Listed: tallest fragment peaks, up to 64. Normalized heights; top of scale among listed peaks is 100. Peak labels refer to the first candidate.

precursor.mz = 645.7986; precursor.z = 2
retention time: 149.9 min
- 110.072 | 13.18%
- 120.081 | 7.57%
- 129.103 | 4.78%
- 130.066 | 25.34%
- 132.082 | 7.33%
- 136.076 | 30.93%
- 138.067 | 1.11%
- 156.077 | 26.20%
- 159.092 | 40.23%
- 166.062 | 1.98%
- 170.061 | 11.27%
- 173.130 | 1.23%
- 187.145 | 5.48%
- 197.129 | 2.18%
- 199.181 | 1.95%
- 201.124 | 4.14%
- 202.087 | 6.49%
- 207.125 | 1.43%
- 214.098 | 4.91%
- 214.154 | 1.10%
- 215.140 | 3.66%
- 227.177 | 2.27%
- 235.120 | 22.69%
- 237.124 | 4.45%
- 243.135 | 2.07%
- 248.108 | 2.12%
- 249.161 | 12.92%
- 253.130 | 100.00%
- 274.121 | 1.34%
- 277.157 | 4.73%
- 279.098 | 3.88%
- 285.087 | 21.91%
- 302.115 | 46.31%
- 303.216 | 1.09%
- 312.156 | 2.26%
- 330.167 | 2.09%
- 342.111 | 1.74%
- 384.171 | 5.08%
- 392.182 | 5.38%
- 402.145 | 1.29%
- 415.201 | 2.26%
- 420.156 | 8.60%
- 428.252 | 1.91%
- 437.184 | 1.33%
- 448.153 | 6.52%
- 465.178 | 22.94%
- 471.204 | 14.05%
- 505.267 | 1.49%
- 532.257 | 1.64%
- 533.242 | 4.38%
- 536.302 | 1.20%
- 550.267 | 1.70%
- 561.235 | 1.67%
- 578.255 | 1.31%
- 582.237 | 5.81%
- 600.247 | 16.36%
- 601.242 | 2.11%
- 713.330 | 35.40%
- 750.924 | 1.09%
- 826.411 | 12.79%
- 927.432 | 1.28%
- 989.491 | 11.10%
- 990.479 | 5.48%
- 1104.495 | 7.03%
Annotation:
| m/z | ion |
|---|---|
| 156.08 | y1 |
| 253.13 | y2 |
| 384.17 | y3 |
| 471.20 | y4 |
| 600.25 | y5 |
| 713.33 | y6 |
| 826.41 | y7 |
| 302.12 | b2 |
| 465.18 | b3 |
| 138.07 | y1-H2O |
| 235.12 | y2-H2O |
| 582.24 | y5-H2O |
| 274.12 | a2 |
| 437.18 | a3 |
| 199.18 | internal-IL-CO |
| 215.14 | internal-LE-CO |
| 227.18 | internal-IL |
| 243.14 | internal-LE |
| 249.16 | internal-YI-CO |
| 277.16 | internal-YI |
| 279.10 | internal-DY |
| 312.16 | internal-LES-H2O |
| 330.17 | internal-LES |
| 392.18 | internal-DYI |
| 505.27 | internal-DYIL |
| 110.07 | imm(H) |
| 136.08 | imm(Y) |
| 159.09 | imm(W) |
Top candidate: WDYILESMPH
Chance of being right: 99%
Next best: none in contention
Molecular formula: C60H83N13O17S
Mass error: +5.9 ppm
Share of listed intensity explained: 71%
Bond coverage: 8 of 9
Source protein: Transmembrane 9 superfamily member 2 (TM9SF2, Q99805)
Measured neutral mass: 1289.583 Da
Residues the ladder does not order: W1-D2

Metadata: The specimen is from Homo sapiens. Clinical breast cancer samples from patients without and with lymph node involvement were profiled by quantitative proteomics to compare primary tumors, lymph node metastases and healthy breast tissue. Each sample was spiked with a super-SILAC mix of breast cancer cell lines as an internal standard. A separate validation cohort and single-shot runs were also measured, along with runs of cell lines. Fragmentation | HCD.